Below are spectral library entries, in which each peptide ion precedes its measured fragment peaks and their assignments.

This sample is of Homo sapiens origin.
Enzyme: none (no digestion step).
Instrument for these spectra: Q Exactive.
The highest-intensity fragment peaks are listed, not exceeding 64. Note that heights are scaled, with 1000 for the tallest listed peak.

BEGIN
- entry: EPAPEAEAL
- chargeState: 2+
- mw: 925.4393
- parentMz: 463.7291
# Peak m/z|Int.|Annotation
120.078|126|
130.050|53|
132.102|703|y(1)
136.076|65|
149.045|44|
157.134|62|
167.056|79|
169.097|81|int. PA
199.107|88|a(2)
201.087|132|int. EA
203.139|340|y(2)
209.092|50|b(2)-H2O
223.063|81|
225.043|35|
227.102|362|b(2)
252.135|52|
270.145|51|a(3)
280.130|48|b(3)-H2O
298.140|747|b(3)
299.062|36|
312.118|35|
342.019|81|
349.188|54|
359.029|389|
360.029|1000|
361.026|177|
363.155|54|
369.176|154|int. APEA
377.183|56|b(4)-H2O
381.177|35|
395.193|66|b(4)
399.188|59|
403.202|52|
409.173|124|
427.182|532|int. PEAE
429.089|60|
430.089|473|
446.119|49|
466.230|44|int. PAPEA
470.225|63|
478.230|117|
480.210|56|
498.219|336|int. PEAEA
506.225|446|b(5)-H2O
524.236|67|b(5)
531.257|43|
549.262|36|
556.226|86|
559.252|42|
567.278|57|a(6)
577.263|334|b(6)-H2O
590.774|68|
595.271|308|b(6)
627.264|63|
666.313|37|
683.305|35|
696.323|38|a(7)
706.296|80|
724.313|378|b(7)
767.357|46|a(8)
777.343|38|b(8)-H2O
795.351|125|b(8)
796.376|46|
813.404|49|
END
Posterior probability: 99%

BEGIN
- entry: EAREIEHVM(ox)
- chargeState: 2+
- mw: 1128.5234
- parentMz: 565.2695
# Peak m/z|Int.|Annotation
166.053|87|y(1)
201.123|24|y(2)-CH4SO
237.135|13|int. HV
265.121|120|y(2)
402.180|36|y(3)
410.209|35|
486.229|13|b(4)
531.222|11|y(4)
571.320|18|a(5)
599.315|41|b(5)
700.362|31|a(6)
710.346|29|b(6)-H2O
728.356|408|b(6)
736.374|45|
820.407|13|
821.423|11|
837.422|246|a(7)
847.407|113|b(7)-H2O
848.400|21|
865.417|1000|b(7)
918.472|12|
936.488|192|a(8)
946.468|12|b(8)-H2O
964.484|169|b(8)
982.495|26|
1000.486|63|y(8)
1047.519|30|
1065.532|206|
1111.521|141|
1129.530|653|precursor
END
Posterior probability: 99%

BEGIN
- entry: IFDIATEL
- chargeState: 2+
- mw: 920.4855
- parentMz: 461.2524
# Peak m/z|Int.|Annotation
120.087|29|
130.050|45|
132.102|557|y(1)
155.082|57|int. AT-H2O
157.134|23|int. IA-CO
173.092|41|int. AT
185.129|67|int. IA
197.128|232|
201.123|128|int. DI-CO
203.103|91|int. TE-CO
213.087|59|int. TE-H2O
215.139|44|
225.124|36|
229.118|128|int. DI
231.098|164|int. TE
233.164|235|a(2)
243.134|552|y(2)-H2O
261.163|121|b(2)
263.103|118|int. FD
268.165|150|int. IAT-H2O
283.128|25|
284.124|133|int. ATE-H2O
286.177|32|int. IAT
300.155|141|int. DIA
302.134|55|int. ATE
322.175|40|
326.171|53|
331.165|26|
344.180|47|y(3)-H2O
348.192|42|a(3)
359.028|120|
362.193|31|y(3)
376.187|1000|b(3)
381.249|23|
383.192|190|
397.207|68|
401.203|41|int. DIAT
413.240|32|
415.218|93|y(4)-H2O
417.176|55|
429.088|33|
447.223|223|int. FDIA
459.224|121|
477.235|29|
484.243|27|
487.221|31|
489.273|114|b(4)
496.279|31|
502.264|29|
505.231|46|
512.240|95|
515.288|41|
530.259|218|
548.271|62|
560.312|45|b(5)
572.306|52|
588.268|48|
598.321|28|
625.322|36|
643.345|62|b(6)-H2O
659.302|125|
772.390|51|b(7)-H2O
790.395|22|b(7)
803.396|69|
END
Posterior probability: 85%
Also possible: LDAIFTEL, 15%

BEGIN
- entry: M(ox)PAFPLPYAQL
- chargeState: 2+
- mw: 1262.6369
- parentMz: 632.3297
# Peak m/z|Int.|Annotation
120.079|98|imm(F)
132.102|40|y(1)
136.076|158|imm(Y)
165.055|90|
182.081|286|
183.150|44|
187.144|47|
197.129|62|
199.107|37|
211.145|65|
215.139|82|
233.128|97|
237.124|35|
242.150|190|y(2)-H2O
243.134|203|y(2)-NH3
245.096|97|b(2)
260.160|83|y(2)
261.124|100|
265.119|55|
269.113|49|
283.129|485|
314.172|49|y(3)-NH3
316.133|50|b(3)
316.166|33|int. PAF
331.165|44|
332.161|111|int. PYA
399.206|151|b(4)-CH4SO
413.167|124|
435.208|38|a(4)
460.220|87|int. PYAQ
463.201|209|b(4)
476.219|32|
479.195|38|
526.245|147|
531.263|45|
560.253|55|b(5)
591.313|77|y(5)
609.343|87|b(6)-CH4SO
611.341|85|
639.335|382|
645.342|56|a(6)
655.323|46|b(6)-H2O
673.338|1000|b(6)
710.408|40|
724.427|64|
738.403|343|
752.420|412|
770.384|270|b(7)
823.496|52|
851.491|670|
869.451|67|b(8)-CH4SO
933.453|250|b(8)
940.496|71|b(9)-CH4SO
950.430|191|
952.420|38|
952.541|101|
964.575|100|
965.561|33|
1004.494|66|b(9)
1005.484|35|
1047.609|31|
1052.486|120|
1115.603|62|
1149.540|71|
END
Posterior probability: 99%

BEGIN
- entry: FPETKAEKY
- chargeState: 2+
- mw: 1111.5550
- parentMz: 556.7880
# Peak m/z|Int.|Annotation
120.077|240|
129.102|129|
136.076|74|imm(Y)
145.097|101|
165.055|28|
166.053|351|
173.092|110|
182.081|70|y(1)
195.076|33|
199.107|60|
213.087|87|
217.133|89|a(2)
227.102|96|
237.090|58|
245.129|74|b(2)
259.075|55|
267.109|147|
277.085|151|
295.096|34|
310.175|53|y(2)
331.150|54|
356.146|40|
362.182|139|
374.171|38|b(3)
380.193|169|
425.720|37|y(7)-H2O(2+)
456.245|28|int. PETK
465.236|29|
474.742|33|y(8)-NH3(2+)
478.204|115|
485.172|50|
503.180|49|
510.255|44|y(4)
521.189|165|
527.281|29|int. PETKA
559.271|45|
574.267|55|
575.259|31|
591.291|170|
606.291|44|
638.348|42|y(5)
656.328|85|int. PETKAE
687.368|54|
735.335|56|
739.396|202|y(6)
776.334|27|
784.419|373|
785.413|28|
802.430|78|
803.396|75|b(7)
833.324|33|
836.378|58|
850.431|36|y(7)-H2O
858.344|42|
868.441|285|y(7)
875.410|34|
922.330|34|
931.485|52|b(8)
946.422|32|
947.473|98|y(8)-H2O
949.509|29|
965.495|1000|y(8)
1094.546|79|
1112.566|236|precursor
END
Posterior probability: 99%